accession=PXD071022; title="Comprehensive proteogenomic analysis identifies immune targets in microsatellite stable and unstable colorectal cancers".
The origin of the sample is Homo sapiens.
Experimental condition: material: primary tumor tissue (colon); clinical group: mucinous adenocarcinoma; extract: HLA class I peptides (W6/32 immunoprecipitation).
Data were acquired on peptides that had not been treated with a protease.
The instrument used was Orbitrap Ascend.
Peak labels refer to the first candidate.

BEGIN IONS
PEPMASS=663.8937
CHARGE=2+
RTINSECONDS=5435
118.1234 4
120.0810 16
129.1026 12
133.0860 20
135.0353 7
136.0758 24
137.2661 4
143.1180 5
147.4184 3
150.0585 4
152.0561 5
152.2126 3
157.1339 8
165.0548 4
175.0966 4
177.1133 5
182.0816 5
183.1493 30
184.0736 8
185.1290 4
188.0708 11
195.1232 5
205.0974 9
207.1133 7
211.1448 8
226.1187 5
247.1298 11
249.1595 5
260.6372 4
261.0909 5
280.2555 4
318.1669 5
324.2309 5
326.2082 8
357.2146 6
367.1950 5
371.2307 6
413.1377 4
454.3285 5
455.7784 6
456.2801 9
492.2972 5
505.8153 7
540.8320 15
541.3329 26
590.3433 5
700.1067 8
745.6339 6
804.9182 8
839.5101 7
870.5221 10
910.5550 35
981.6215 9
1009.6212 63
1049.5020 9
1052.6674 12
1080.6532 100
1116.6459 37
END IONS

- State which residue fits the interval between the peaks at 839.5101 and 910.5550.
  The residue matching the gap of 71.0449 is alanine (A), residue mass 71.0371.

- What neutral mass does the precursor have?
  1325.773 Da. Working: subtract the proton mass 1.00728 from the m/z, then multiply by 2.

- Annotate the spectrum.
  y2+ +LD = 247.1298, y3+ +A = 318.1669, y10+ = 1116.6459, b2+ +PI = 211.1448, b3+ +L = 324.2309, b7+ = 839.5101, b8+ +A = 910.5550, b8++ = 455.7784, b9+ +V = 1009.6212, b10+ +A = 1080.6532, b10++ = 540.8320, a2+ = 183.1493, a9+ = 981.6215, a10+ = 1052.6674, AL-CO internal = 157.1339, AL internal = 185.1290, imm Y = 136.0758

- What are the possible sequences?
  PILYRPVAVALD, 99%

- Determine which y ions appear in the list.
  y2, y3 and y10.

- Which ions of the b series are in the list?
  b2, b3, b7, b8, b9 and b10.

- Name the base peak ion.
  The identity of the m/z 1080.6532 peak is b10+: the first 10 residues (PILYRPVAVA), charge 1+.